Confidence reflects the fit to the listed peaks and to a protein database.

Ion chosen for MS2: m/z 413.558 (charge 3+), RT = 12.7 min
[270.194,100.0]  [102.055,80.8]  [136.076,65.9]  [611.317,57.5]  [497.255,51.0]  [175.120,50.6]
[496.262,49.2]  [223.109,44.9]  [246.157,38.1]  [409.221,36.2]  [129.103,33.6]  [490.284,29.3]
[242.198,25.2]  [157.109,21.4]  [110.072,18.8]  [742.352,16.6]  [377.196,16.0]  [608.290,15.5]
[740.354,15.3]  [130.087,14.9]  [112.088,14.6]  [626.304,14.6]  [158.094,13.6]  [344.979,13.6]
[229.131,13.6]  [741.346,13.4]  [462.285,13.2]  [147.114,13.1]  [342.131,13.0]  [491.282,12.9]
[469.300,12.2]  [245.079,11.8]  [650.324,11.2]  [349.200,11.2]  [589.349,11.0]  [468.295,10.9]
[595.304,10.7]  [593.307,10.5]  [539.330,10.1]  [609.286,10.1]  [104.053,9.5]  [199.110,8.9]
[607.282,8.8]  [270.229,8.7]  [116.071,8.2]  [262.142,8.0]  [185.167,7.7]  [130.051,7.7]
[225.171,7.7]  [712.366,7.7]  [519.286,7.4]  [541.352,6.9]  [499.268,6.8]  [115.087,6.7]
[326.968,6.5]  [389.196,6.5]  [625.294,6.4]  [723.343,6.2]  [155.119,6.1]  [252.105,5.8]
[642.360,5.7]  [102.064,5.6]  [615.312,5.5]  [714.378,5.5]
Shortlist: {"RGYLVMEKDK": "firm"}
Mods: none
Formula: C54H91N15O16S
Calculated mass: 1237.6489 Da
Intensity explained: 28%
Bond coverage: 6 of 9
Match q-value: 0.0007
Organism: Saccharomyces cerevisiae
Precursor neutral mass: 1237.652 Da
Assigned peaks:
[270.194,100.0] [unassigned]  [102.055,80.8] [Imm-E]  [136.076,65.9] [Imm-Y]  [611.317,57.5] [unassigned]  [497.255,51.0] [unassigned]  [175.120,50.6] [unassigned]
[496.262,49.2] [unassigned]  [223.109,44.9] [unassigned]  [246.157,38.1] [unassigned]  [409.221,36.2] [unassigned]  [129.103,33.6] [y(1)-H2O+]  [490.284,29.3] [b(4)+]
[242.198,25.2] [unassigned]  [157.109,21.4] [unassigned]  [110.072,18.8] [unassigned]  [742.352,16.6] [unassigned]  [377.196,16.0] [b(3)+]  [608.290,15.5] [unassigned]
[740.354,15.3] [unassigned]  [130.087,14.9] [y(1)-NH3+]  [112.088,14.6] [Imm-R-NH3]  [626.304,14.6] [unassigned]  [158.094,13.6] [unassigned]  [344.979,13.6] [unassigned]
[229.131,13.6] [unassigned]  [741.346,13.4] [unassigned]  [462.285,13.2] [a(4)+]  [147.114,13.1] [y(1)+]  [342.131,13.0] [unassigned]  [491.282,12.9] [unassigned]
[469.300,12.2] [unassigned]  [245.079,11.8] [unassigned]  [650.324,11.2] [y(5)+]  [349.200,11.2] [a(3)+]  [589.349,11.0] [b(5)+]  [468.295,10.9] [unassigned]
[595.304,10.7] [unassigned]  [593.307,10.5] [unassigned]  [539.330,10.1] [unassigned]  [609.286,10.1] [unassigned]  [104.053,9.5] [Imm-M]  [199.110,8.9] [unassigned]
[607.282,8.8] [unassigned]  [270.229,8.7] [unassigned]  [116.071,8.2] [unassigned]  [262.142,8.0] [y(2)+]  [185.167,7.7] [unassigned]  [130.051,7.7] [unassigned]
[225.171,7.7] [unassigned]  [712.366,7.7] [unassigned]  [519.286,7.4] [y(4)+]  [541.352,6.9] [unassigned]  [499.268,6.8] [unassigned]  [115.087,6.7] [unassigned]
[326.968,6.5] [unassigned]  [389.196,6.5] [unassigned]  [625.294,6.4] [unassigned]  [723.343,6.2] [unassigned]  [155.119,6.1] [unassigned]  [252.105,5.8] [unassigned]
[642.360,5.7] [unassigned]  [102.064,5.6] [unassigned]  [615.312,5.5] [unassigned]  [714.378,5.5] [unassigned]

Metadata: The biological material was derived from Saccharomyces cerevisiae. Percoll-gradient purified mitochondria from YPGlyA-grown cells, guanidine lysis, acetone precipitation, tryptic digestion; Evosep One with Orbitrap Exploris 480, DDA positive mode; searches include phosphoadenosine (HKSTY) and phosphorylation variable modifications. Sample conditions: material: mitochondria; genotype: fmp40 deletion; method: Orbitrap Exploris 480, DDA positive mode. The sample was digested using trypsin. Ion dissociation was performed by HCD.